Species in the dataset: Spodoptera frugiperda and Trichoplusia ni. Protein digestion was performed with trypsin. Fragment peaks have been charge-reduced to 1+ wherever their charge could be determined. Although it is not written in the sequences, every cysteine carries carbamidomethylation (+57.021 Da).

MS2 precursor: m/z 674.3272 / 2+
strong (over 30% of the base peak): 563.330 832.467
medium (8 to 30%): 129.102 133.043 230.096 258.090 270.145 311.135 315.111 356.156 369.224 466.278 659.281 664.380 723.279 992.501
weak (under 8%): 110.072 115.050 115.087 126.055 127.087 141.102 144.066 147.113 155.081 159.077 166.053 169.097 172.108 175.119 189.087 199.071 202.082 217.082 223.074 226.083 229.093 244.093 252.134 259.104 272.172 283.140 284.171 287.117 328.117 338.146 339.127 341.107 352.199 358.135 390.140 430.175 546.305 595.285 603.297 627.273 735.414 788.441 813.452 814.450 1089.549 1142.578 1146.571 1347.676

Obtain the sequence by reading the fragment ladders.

Neutral precursor mass: 1346.640 Da, from m/z 674.3272 at charge 2+.

The y series goes from the C-terminus, and its starting value is water plus a proton (19.018):
y1 175.119: +156.101 = R
y2 272.172: +97.053 = P
y3 369.224: +97.052 = P
y4 466.278: +97.054 = P
y5 563.330: +97.052 = P
y6 664.380: +101.050 = T
y7 735.414: +71.034 = A
y8 832.467: +97.053 = P
y9 992.501: +160.034 = C(+57.02)
y10 1089.549: +97.048 = P
y11 1146.571: +57.022 = G
Spacing between the final y ion and MH+: 201.08 = a mass that would fit N + S

From a start of one proton (1.007), the b ions read from the N-terminal end:
b2 202.082: +201.075 = a mass that would fit N + S
b3 259.104: +57.022 = G
b4 356.156: +97.052 = P

The steps fix [201.075 Da]GPCPATPPPPR, where a mass stands for residues that they leave open.

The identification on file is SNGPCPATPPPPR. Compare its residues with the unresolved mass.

SN weighs 201.075, for the gap of 201.075.
The whole peptide comes to 1346.640 Da, against 1346.640 measured.

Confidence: secure
Labelled peaks:
* 127.087 = int(GP-CO)
* 133.043 = imm(C(cam))
* 141.102 = int(PA-CO)
* 155.081 = int(GP)
* 169.097 = int(PA)
* 175.119 = y1
* 202.082 = b2
* 230.096 = int(PC-CO)
* 252.134 = int(PAT-H2O)
* 258.090 = int(PC)
* 259.104 = b3
* 270.145 = int(PAT)
* 272.172 = y2
* 315.111 = int(GPC)
* 338.146 = b4-H2O
* 339.127 = b4-NH3
* 352.199 = y3-NH3
* 356.156 = b4
* 369.224 = y3
* 430.175 = int(CPAT)
* 466.278 = y4
* 546.305 = y5-NH3
* 563.330 = y5
* 664.380 = y6
* 735.414 = y7
* 814.450 = y8-H2O
* 832.467 = y8
* 992.501 = y9
* 1089.549 = y10
* 1146.571 = y11